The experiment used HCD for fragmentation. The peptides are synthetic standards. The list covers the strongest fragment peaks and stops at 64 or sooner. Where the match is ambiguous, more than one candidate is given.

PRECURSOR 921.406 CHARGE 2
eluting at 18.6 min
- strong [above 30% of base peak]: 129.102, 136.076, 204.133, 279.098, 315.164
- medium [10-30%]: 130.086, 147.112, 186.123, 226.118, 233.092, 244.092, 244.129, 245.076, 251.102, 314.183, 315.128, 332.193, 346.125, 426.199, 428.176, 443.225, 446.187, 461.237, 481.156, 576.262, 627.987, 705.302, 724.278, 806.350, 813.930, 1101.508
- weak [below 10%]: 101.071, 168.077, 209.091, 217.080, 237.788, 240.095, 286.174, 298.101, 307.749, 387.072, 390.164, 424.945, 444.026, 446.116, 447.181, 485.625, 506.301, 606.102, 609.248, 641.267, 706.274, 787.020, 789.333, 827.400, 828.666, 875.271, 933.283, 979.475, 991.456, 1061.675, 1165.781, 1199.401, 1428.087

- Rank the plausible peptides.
  YDSDKDQALTEDEQGK (very high, 99%)

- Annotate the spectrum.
  101.071 is immonium Q, 129.102 is y1-H2O, 130.086 is y1-NH3, 136.076 is immonium Y, 147.112 is y1, 186.123 is y2-H2O, 204.133 is y2, 217.080 is internal ED-CO, 244.092 is internal DQ, 244.129 is internal DK, 245.076 is internal ED, 251.102 is a2, 279.098 is b2, 286.174 is internal ALT, 314.183 is y3-H2O, 315.128 is internal DQA, 315.164 is y3-NH3, 332.193 is y3, 346.125 is internal TED, 443.225 is y4-H2O, 446.187 is internal DSDK, 461.237 is y4, 481.156 is b4, 576.262 is y5, 609.248 is b5, 705.302 is y6, 706.274 is b6-H2O, 724.278 is b6, 789.333 is y7-NH3, 806.350 is y7, 1101.508 is y10-NH3

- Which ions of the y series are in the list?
  y1, y2, y3, y4, y5, y6 and y7.